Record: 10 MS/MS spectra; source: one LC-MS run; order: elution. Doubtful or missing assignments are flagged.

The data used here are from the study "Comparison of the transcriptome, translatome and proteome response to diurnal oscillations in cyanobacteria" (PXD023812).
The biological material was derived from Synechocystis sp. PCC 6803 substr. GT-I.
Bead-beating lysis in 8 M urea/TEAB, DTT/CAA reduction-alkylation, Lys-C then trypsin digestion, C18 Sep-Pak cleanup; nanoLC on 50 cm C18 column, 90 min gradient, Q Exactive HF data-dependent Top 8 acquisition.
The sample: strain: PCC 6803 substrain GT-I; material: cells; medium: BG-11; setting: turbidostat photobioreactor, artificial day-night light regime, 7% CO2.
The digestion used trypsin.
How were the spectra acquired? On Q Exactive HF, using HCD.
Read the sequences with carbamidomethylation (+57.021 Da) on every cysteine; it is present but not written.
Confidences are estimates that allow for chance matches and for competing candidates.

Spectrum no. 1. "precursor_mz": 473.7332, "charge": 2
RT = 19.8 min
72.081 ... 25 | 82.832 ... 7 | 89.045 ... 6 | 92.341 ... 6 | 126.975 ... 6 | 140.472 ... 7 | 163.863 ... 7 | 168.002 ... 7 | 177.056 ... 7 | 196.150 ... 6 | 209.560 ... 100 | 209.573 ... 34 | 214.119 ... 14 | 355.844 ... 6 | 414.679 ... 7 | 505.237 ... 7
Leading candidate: VNIDTDNR [0.90]
Mods: none; Intensity explained: 18%; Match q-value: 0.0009; Measured neutral mass: 945.452 Da
Fragment ions:
505.24  y4
214.12  b2
72.08  imm V

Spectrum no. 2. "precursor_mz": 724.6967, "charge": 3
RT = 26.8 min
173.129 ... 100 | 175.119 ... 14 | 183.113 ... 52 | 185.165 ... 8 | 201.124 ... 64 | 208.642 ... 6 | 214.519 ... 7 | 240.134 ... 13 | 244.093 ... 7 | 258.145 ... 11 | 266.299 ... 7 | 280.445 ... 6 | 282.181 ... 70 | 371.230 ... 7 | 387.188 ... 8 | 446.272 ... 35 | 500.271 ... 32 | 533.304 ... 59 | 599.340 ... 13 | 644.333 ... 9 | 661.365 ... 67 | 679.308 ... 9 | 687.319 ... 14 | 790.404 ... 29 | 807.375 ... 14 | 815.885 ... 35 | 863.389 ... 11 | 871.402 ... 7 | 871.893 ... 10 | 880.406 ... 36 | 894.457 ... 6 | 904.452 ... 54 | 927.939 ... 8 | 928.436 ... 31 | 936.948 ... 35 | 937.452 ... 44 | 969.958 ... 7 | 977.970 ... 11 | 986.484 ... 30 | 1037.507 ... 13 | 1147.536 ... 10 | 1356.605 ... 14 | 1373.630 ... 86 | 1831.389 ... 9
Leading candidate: VTVLEKEPENENEQSGTLR [0.99]
Mods: none; Intensity explained: 91%; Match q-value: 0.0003; Measured neutral mass: 2171.068 Da
Fragment ions:
175.12  y1
446.27  y4
533.30  y5
661.37  y6
790.40  y7
904.45  y8
1147.54  y10
1373.63  y12
687.32  y12^2
815.89  y14^2
880.41  y15^2
936.95  y16^2
986.48  y17^2
201.12  b2
644.33  y6-NH3
1356.61  y12-NH3
807.38  y14-NH3^2
871.40  y15-H2O^2
871.89  y15-NH3^2
927.94  y16-H2O^2
928.44  y16-NH3^2
977.97  y17-NH3^2
183.11  b2-H2O
282.18  b3-H2O
173.13  a2
240.13  internal EK-H2O
244.09  internal EN
258.15  internal EK
371.23  internal LEK
387.19  internal EKE
500.27  internal LEKE
937.45  y16^2 13C

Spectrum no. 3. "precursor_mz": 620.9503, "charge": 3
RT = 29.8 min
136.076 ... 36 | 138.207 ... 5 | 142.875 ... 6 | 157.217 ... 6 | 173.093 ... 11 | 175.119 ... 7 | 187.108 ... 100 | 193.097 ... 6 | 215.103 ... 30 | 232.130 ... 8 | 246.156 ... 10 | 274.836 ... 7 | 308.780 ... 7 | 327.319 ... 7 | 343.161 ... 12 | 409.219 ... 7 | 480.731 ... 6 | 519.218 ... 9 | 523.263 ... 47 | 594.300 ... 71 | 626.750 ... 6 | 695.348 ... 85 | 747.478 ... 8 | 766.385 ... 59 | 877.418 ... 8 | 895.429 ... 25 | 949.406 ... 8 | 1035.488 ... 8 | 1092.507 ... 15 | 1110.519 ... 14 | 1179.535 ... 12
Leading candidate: DVQTGYSGGTEATANYAR [0.99]
Mods: none; Intensity explained: 86%; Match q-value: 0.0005; Measured neutral mass: 1859.829 Da
Fragment ions:
175.12  y1
246.16  y2
409.22  y3
523.26  y4
594.30  y5
695.35  y6
766.39  y7
895.43  y8
1110.52  y11
215.10  b2
343.16  b3
877.42  y8-H2O
1035.49  y10-H2O
1092.51  y11-H2O
1179.54  y12-H2O
187.11  a2
173.09  internal AT
136.08  imm Y

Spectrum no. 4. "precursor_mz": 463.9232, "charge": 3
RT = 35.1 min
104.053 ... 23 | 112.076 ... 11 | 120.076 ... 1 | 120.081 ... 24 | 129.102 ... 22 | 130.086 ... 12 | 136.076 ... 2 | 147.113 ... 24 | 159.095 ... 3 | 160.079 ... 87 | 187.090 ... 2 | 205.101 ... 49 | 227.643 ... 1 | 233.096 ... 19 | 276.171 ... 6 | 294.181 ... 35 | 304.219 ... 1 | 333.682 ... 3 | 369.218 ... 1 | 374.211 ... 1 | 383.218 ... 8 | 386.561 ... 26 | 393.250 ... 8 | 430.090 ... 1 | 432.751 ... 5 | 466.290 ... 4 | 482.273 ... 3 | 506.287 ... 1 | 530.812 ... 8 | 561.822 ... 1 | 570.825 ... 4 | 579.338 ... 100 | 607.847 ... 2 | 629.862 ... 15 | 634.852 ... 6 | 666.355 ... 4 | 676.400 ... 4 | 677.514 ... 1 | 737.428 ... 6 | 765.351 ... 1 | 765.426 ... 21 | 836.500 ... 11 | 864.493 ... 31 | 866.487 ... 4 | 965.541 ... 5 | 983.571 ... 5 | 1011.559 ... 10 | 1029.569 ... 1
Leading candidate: MTPERVPSVVFK [0.99]
Mods: none; Intensity explained: 62%; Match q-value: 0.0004; Measured neutral mass: 1388.748 Da
Fragment ions:
147.11  y1
294.18  y2
393.25  y3
676.40  y6
466.29  y8^2
530.81  y9^2
579.34  y10^2
386.56  y10^3
629.86  y11^2
233.10  b2
129.10  y1-H2O
130.09  y1-NH3
276.17  y2-H2O
570.83  y10-NH3^2
205.10  a2
482.27  internal PERV
666.36  internal PERVPS
104.05  imm M
120.08  imm F

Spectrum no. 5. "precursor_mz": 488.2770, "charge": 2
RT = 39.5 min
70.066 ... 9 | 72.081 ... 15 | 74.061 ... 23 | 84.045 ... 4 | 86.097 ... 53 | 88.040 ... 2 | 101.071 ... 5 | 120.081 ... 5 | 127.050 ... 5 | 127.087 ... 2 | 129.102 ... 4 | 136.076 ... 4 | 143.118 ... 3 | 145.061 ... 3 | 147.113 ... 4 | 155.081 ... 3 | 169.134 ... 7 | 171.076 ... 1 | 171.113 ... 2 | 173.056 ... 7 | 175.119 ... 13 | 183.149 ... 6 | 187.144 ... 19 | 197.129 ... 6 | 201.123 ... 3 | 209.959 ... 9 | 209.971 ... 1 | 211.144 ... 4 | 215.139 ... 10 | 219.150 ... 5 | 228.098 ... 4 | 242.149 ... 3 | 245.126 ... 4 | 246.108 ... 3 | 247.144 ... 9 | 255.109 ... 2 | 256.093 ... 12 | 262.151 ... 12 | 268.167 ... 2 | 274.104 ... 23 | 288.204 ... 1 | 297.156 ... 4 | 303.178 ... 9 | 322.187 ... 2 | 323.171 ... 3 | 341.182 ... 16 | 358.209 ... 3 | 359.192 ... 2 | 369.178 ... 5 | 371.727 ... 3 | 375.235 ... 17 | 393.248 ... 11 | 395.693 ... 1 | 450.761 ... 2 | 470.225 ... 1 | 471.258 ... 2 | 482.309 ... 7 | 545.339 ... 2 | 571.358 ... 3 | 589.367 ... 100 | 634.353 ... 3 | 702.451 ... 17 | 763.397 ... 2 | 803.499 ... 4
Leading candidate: GDTITLLSR [0.99]
Mods: none; Intensity explained: 67%; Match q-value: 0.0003; Measured neutral mass: 974.539 Da
Fragment ions:
175.12  y1
262.15  y2
375.24  y3
589.37  y5
702.45  y6
803.50  y7
173.06  b2
274.10  b3
245.13  y2-NH3
358.21  y3-NH3
571.36  y5-H2O
393.25  y7-H2O^2
450.76  y8-H2O^2
256.09  b3-H2O
369.18  b4-H2O
470.23  b5-H2O
145.06  a2
246.11  a3
187.14  internal TI-CO
197.13  internal TI-H2O
201.12  internal LS
215.14  internal TI
74.06  imm T
86.10  imm L/I
88.04  imm D

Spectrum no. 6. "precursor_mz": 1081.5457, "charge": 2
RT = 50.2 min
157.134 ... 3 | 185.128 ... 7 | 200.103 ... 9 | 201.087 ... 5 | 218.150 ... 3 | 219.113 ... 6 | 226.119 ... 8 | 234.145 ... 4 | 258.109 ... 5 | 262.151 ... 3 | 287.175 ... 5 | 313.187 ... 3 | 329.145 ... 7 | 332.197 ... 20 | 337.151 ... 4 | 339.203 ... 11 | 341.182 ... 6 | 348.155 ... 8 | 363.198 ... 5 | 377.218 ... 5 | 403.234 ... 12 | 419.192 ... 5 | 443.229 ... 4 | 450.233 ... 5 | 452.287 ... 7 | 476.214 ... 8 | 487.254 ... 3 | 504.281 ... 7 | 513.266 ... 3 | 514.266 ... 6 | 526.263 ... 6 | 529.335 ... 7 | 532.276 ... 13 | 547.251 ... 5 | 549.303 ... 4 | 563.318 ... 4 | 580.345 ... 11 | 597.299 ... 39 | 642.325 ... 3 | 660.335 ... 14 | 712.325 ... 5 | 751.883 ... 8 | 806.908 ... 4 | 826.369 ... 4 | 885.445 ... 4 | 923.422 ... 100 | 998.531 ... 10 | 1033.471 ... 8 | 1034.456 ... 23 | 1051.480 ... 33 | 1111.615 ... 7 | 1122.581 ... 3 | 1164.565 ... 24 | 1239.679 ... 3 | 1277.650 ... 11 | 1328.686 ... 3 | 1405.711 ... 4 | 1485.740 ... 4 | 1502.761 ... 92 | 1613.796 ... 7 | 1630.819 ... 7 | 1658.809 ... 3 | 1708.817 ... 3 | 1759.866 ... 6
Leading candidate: (+42.01)-VAQIDSQQQYEQATQAIAK [0.60]; other [0.40]
Measured neutral mass: 2161.077 Da
Fragment ions:
218.15  y2
1122.58  y10
1708.82  y15
341.18  b3
185.13  a2
313.19  a3
Looks chimeric with: ALFAEQPQLIQPGGNAYTSR, 2+, precursor 1081.05. Ions: y2 262.15, b3 332.20, y3 363.20, b4 403.23, y4 526.26, b5 532.28, y5 597.30, b6 660.34, b8 885.45, b9 998.53, b10 1111.62, b11 1239.68

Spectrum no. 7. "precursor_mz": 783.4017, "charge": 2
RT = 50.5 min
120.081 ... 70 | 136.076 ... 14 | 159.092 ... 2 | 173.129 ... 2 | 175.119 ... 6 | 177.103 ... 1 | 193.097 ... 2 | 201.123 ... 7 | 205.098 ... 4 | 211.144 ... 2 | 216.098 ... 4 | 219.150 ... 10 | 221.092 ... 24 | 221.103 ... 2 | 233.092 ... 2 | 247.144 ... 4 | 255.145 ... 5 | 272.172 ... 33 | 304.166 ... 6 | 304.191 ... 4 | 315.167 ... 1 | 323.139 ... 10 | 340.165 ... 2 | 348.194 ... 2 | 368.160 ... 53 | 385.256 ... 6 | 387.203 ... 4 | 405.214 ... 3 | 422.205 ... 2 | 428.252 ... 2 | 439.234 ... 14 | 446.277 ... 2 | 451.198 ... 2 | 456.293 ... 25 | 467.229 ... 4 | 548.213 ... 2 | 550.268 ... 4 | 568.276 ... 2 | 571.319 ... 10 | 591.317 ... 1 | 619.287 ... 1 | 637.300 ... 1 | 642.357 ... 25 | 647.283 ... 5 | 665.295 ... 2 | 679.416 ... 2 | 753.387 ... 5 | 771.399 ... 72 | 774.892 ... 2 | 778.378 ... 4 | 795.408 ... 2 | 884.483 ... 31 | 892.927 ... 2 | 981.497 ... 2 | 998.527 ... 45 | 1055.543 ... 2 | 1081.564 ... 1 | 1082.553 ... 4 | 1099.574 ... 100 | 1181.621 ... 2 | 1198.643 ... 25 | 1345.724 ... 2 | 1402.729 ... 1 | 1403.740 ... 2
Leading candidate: YGFVTNIEADAIPR [0.99]
Mods: none; Intensity explained: 94%; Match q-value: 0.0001; Measured neutral mass: 1564.789 Da
Fragment ions:
175.12  y1
272.17  y2
385.26  y3
456.29  y4
571.32  y5
642.36  y6
771.40  y7
884.48  y8
998.53  y9
1099.57  y10
1198.64  y11
1402.73  y13
221.09  b2
368.16  b3
467.23  b4
568.28  b5
795.41  b7
255.15  y2-NH3
753.39  y7-H2O
981.50  y9-NH3
1081.56  y10-H2O
1082.55  y10-NH3
1181.62  y11-NH3
591.32  y11-NH3^2
550.27  b5-H2O
665.30  b6-NH3
778.38  b7-NH3
193.10  a2
340.17  a3
439.23  a4
774.89  precursor-NH3^2
173.13  internal VT-CO
177.10  internal GF-CO
201.12  internal VT
205.10  internal GF
211.14  internal IP
216.10  internal TN
219.15  internal FV-CO
247.14  internal FV
304.17  internal GFV
315.17  internal VTN
348.19  internal FVT
405.21  internal GFVT
428.25  internal VTNI
120.08  imm F
136.08  imm Y
1403.74  y13 13C

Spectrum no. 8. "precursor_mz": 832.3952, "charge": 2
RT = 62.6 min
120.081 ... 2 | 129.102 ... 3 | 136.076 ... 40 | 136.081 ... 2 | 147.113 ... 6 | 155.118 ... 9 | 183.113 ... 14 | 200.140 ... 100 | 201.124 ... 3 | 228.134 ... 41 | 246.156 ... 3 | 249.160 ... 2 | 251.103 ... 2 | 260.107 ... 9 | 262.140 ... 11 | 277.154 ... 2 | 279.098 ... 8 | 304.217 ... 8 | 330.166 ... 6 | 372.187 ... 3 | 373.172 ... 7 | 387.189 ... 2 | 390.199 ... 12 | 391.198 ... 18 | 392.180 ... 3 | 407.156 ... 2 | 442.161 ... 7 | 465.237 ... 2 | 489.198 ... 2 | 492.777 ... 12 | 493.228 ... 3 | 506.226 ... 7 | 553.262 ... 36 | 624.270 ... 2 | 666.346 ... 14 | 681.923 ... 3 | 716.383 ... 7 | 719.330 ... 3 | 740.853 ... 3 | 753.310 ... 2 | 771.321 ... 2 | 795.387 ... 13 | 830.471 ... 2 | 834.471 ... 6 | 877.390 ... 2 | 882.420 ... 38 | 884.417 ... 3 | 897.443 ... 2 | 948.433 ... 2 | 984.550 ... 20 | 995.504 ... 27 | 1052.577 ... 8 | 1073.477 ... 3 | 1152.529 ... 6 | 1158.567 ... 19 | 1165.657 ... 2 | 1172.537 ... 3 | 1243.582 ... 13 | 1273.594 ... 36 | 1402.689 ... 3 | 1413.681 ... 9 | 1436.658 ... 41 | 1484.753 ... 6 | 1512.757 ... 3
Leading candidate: NLYDYLSEIYQDK [0.99]
Mods: none; Intensity explained: 76%; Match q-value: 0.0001; Measured neutral mass: 1662.776 Da
Fragment ions:
147.11  y1
262.14  y2
390.20  y3
553.26  y4
666.35  y5
795.39  y6
882.42  y7
995.50  y8
1158.57  y9
1273.59  y10
1436.66  y11
228.13  b2
391.20  b3
506.23  b4
129.10  y1-H2O
372.19  y3-H2O
373.17  y3-NH3
489.20  b4-NH3
200.14  a2
183.11  internal LS-H2O
201.12  internal LS
249.16  internal LY-CO
251.10  internal YD-CO
277.15  internal LY
279.10  internal YD
330.17  internal LSE
392.18  internal LYD
407.16  internal YQD
442.16  internal YDY
493.23  internal YLSE
136.08  imm Y

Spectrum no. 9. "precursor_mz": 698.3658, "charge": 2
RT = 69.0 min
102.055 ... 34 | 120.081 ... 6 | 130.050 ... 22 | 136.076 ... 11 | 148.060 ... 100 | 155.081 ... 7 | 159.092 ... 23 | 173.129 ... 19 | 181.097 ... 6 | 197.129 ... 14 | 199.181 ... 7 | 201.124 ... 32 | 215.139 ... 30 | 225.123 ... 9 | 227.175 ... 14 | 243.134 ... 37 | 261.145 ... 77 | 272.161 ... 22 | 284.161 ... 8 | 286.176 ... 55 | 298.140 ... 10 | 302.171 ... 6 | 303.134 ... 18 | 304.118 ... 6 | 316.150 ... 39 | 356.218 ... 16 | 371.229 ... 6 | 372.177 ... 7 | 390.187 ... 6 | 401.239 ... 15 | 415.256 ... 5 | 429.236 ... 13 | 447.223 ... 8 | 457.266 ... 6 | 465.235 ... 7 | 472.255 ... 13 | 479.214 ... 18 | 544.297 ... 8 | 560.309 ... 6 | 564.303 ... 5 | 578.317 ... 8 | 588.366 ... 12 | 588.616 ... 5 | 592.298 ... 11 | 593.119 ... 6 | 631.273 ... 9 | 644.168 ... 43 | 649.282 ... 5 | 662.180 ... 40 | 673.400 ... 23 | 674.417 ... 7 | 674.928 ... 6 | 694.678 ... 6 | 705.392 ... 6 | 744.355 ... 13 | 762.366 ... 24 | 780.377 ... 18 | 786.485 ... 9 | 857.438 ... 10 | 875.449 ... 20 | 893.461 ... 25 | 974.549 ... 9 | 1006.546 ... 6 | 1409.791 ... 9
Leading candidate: ISDIYSTLIEIE [0.99]
Mods: none; Intensity explained: 61%; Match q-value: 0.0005; Measured neutral mass: 1394.717 Da
Fragment ions:
148.06  y1
261.15  y2
390.19  y3
201.12  b2
316.15  b3
429.24  b4
592.30  b5
780.38  b7
893.46  b8
1006.55  b9
130.05  y1-H2O
243.13  y2-H2O
372.18  y3-H2O
298.14  b3-H2O
762.37  b7-H2O
875.45  b8-H2O
173.13  a2
401.24  a4
564.30  a5
197.13  internal TL-H2O
199.18  internal LI-CO
215.14  internal TL
227.18  internal LI
284.16  internal STL-H2O
302.17  internal STL
356.22  internal LIE
415.26  internal STLI
457.27  internal TLIE
465.24  internal IYST
479.21  internal SDIY
102.06  imm E
136.08  imm Y

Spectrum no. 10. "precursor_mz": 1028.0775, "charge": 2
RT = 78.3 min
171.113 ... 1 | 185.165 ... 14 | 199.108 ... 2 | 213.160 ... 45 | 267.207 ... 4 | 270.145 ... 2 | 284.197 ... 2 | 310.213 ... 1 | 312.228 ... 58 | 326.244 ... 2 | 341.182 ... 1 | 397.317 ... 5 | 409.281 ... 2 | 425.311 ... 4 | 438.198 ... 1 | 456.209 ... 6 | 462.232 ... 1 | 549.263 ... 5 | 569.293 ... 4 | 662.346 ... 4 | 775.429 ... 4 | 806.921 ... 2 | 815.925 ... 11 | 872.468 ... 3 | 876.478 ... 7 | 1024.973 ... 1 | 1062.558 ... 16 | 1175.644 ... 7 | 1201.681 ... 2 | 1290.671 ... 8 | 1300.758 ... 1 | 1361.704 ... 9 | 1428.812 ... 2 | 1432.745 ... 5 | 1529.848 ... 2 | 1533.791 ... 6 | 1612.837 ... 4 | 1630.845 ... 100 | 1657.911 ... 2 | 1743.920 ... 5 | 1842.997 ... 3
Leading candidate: LVVIPTAADIWTLLSTGER [0.99]
Mods: none; Intensity explained: 95%; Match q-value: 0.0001; Measured neutral mass: 2054.140 Da
Fragment ions:
462.23  y4
549.26  y5
662.35  y6
775.43  y7
876.48  y8
1062.56  y9
1175.64  y10
1290.67  y11
1361.70  y12
1432.75  y13
1533.79  y14
1630.85  y15
815.93  y15^2
1743.92  y16
872.47  y16^2
1843.00  y17
213.16  b2
312.23  b3
425.31  b4
1612.84  y15-H2O
806.92  y15-H2O^2
185.17  a2
397.32  a4
171.11  internal PT-CO
199.11  internal PT
270.15  internal PTA
310.21  internal VIP
341.18  internal PTAA
409.28  internal VVIP
456.21  internal PTAAD
569.29  internal PTAADI